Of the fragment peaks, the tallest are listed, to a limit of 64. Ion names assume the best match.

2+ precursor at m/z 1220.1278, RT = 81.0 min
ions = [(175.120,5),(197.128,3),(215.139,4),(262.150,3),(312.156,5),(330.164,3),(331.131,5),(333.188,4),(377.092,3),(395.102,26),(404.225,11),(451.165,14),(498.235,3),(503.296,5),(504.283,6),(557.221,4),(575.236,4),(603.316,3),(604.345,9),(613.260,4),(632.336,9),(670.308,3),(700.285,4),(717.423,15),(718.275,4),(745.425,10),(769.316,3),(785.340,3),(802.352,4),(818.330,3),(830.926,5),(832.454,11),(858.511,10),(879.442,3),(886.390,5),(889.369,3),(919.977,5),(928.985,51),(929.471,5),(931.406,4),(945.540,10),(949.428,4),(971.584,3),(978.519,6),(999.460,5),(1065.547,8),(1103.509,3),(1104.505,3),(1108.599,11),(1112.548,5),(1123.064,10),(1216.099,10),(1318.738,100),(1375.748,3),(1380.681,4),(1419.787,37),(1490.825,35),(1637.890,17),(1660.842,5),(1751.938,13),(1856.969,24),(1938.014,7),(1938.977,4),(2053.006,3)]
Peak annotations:
m/z 175.120: y1
m/z 262.150: y2
m/z 333.188: y3
m/z 404.225: y4
m/z 503.296: y5
m/z 604.345: y6
m/z 717.423: y7
m/z 832.454: y8
m/z 945.540: y9
m/z 1108.599: y10
m/z 1318.738: y12
m/z 1419.787: y13
m/z 1490.825: y14
m/z 1637.890: y15
m/z 1751.938: y16
m/z 1938.014: y18
m/z 2053.006: y19
m/z 215.139: b2
m/z 802.352: b8
m/z 949.428: b9
m/z 197.128: b2-H2O
m/z 670.308: b7-H2O
m/z 785.340: b8-NH3
m/z 931.406: b9-H2O
m/z 1103.509: b11-H2O
m/z 312.156: internal-N(+0.98)LT-H2O
m/z 330.164: internal-N(+0.98)LT
m/z 1104.505: b11-H2O+i
Interpretation: ITATDGENFATPLYIN(+0.98)LTVAASR - 0.99
Molecular formula: C108H171N27O37
Calculated mass: 2438.2329 Da
Precursor mass error: +3.3 ppm
Explained intensity: 54%
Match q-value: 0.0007
Neutral mass: 2438.241 Da

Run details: Source species: Cricetulus griseus. Recorded for this sample: strain: CHO cells; material: cells; extract: cell surface capture N-glycopeptides (biotin hydrazide, streptavidin, PNGaseF release). Proteins were digested with trypsin. Acquisition was done on Q Exactive HF-X.